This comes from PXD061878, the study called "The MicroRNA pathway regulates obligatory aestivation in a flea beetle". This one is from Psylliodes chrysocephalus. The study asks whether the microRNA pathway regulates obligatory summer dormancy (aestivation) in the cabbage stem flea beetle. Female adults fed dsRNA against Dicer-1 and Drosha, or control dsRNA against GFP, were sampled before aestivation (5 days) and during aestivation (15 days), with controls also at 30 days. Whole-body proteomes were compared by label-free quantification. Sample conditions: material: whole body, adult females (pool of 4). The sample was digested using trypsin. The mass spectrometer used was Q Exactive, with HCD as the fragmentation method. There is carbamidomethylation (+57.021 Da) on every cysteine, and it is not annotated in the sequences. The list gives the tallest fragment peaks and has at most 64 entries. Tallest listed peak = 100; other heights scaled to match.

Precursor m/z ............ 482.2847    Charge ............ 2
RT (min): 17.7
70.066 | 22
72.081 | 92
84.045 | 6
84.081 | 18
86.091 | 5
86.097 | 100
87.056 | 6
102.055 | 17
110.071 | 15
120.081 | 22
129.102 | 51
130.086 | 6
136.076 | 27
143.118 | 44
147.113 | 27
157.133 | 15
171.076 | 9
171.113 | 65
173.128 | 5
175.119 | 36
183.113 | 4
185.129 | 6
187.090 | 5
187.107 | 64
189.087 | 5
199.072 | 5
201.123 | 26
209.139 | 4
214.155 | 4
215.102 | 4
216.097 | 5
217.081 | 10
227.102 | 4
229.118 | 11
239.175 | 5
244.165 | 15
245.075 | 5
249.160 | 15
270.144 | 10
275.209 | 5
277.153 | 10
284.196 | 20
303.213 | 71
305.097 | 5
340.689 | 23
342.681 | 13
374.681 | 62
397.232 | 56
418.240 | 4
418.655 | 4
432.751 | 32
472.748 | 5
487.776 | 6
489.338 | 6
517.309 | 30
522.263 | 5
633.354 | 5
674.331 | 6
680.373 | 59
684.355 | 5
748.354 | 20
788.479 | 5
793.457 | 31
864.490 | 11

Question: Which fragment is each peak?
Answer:
72.081  Imm-V
84.081  Imm-K-17
86.097  Imm-L/I
136.076  Imm-Y
143.118  a2
157.133  internal AI-28
171.113  b2
175.119  y1
185.129  internal AI
187.107  internal VD-28
215.102  internal VD
249.160  internal IY-28
277.153  internal IY
284.196  b3
303.213  y2
340.689  y5^2
397.232  y6^2
418.240  y3
432.751  y7^2
517.309  y4
680.373  y5
793.457  y6
864.490  y7

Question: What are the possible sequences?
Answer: VAIYVDKR
Certainty: secure, 99%

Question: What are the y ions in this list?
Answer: y1, y2, y3, y4, y5, y6 and y7.